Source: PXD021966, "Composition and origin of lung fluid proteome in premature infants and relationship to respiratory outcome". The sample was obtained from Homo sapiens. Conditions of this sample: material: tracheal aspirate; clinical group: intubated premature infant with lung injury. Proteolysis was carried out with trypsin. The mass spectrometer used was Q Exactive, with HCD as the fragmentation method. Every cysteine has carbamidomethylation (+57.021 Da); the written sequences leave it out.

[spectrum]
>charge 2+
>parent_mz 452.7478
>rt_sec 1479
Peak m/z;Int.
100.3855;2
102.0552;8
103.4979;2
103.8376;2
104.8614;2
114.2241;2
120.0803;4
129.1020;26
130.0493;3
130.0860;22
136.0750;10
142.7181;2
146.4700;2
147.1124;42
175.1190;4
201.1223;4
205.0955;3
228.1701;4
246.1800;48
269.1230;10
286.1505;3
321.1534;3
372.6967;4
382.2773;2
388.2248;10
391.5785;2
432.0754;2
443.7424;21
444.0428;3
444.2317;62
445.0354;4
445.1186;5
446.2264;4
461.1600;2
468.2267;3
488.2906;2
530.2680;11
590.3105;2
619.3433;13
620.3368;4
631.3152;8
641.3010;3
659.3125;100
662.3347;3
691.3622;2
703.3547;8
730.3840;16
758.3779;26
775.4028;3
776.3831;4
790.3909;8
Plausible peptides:
1. ERPFEVK | 0.98
Modifications: none
Calculated mass: 903.4814 Da
Intensity explained: 81%
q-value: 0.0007
Species: Homo sapiens
Measured neutral mass: 903.481 Da
Peak labels: 147.1124 -> y1; 246.1800 -> y2; 619.3433 -> y5; 388.2248 -> y6 2+; 286.1505 -> b2; 530.2680 -> b4; 659.3125 -> b5; 758.3779 -> b6; 129.1020 -> y1-H2O; 130.0860 -> y1-NH3; 228.1701 -> y2-H2O; 269.1230 -> b2-NH3; 641.3010 -> b5-H2O; 321.1534 -> b5-H2O 2+; 102.0552 -> a1; 631.3152 -> a5; 730.3840 -> a6; 443.7424 -> precursor-H2O 2+; 444.2317 -> precursor-NH3 2+; 120.0803 -> immonium F